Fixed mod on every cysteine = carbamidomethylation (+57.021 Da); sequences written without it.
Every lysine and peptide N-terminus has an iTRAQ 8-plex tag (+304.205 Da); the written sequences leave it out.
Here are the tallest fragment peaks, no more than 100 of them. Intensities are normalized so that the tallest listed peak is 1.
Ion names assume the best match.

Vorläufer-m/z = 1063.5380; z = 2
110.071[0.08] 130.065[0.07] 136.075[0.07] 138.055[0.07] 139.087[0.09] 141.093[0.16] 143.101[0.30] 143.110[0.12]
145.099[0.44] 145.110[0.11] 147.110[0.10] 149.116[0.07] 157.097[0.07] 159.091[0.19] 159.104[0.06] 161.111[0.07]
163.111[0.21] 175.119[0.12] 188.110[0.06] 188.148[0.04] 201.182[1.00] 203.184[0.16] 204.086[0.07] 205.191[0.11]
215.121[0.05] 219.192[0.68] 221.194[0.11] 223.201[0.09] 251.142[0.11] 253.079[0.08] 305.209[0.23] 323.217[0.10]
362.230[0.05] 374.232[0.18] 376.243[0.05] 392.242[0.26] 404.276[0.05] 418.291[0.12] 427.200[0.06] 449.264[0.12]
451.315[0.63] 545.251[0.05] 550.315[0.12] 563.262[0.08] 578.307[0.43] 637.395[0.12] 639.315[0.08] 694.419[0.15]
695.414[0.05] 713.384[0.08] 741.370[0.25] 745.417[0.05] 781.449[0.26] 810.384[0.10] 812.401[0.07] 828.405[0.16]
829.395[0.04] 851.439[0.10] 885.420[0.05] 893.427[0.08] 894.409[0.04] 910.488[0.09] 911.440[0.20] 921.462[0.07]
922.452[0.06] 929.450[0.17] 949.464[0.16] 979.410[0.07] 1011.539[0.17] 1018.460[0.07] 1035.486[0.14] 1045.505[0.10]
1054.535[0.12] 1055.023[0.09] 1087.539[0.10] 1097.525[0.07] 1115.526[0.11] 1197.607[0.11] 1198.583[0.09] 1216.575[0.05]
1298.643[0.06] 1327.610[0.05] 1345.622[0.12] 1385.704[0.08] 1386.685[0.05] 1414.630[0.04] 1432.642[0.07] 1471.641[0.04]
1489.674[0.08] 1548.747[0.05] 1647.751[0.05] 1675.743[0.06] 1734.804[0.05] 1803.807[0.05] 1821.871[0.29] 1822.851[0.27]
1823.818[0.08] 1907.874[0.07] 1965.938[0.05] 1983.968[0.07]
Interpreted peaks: Imm-Y (136.075) | Imm-W (159.091) | whole tag (305.209) | b1+ (392.242) | b2+ (449.264) | y1+ (451.315) | a3+ (550.315) | b3+ (578.307) | y2+ (637.395) | y3+ (694.419) | b4+ (741.370) | y4+ (781.449) | b5-H2O+ (810.384) | b5+ (828.405) | y5+ (910.488) | b6-H2O+ (911.440) | b6+ (929.450) | y6+ (1011.539) | p-H2O++ (1054.535) | p-NH3++ (1055.023) | a7+ (1087.539) | b7-H2O+ (1097.525) | b7+ (1115.526) | y7+ (1197.607) | b8-H2O+ (1198.583) | b8+ (1216.575) | y8+ (1298.643) | b9-H2O+ (1327.610) | b9+ (1345.622) | y9+ (1385.704) | b10-H2O+ (1414.630) | b10+ (1432.642) | b11-H2O+ (1471.641) | b11+ (1489.674) | y10+ (1548.747) | a12+ (1647.751) | b12+ (1675.743) | y12+ (1734.804)
Interpretation: SGEYSTWTESGWK
Conf.: 0.99
Modifications: only the fixed ones; Formula: C82[13C]14H140N22[15N]2O30; Calculated mass: 2125.0578 Da; Cleavages seen: 12 of 12; Taxon: Penaeus vannamei; Observed mass: 2125.061 Da; Order taken from the database: none

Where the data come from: The origin of the sample is Penaeus vannamei. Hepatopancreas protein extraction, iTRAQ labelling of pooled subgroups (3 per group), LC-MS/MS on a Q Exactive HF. Sample conditions: material: hepatopancreas; treatment: white spot syndrome virus infection; time: 12 h post infection. Digestion enzyme: trypsin. Run on Q Exactive HF.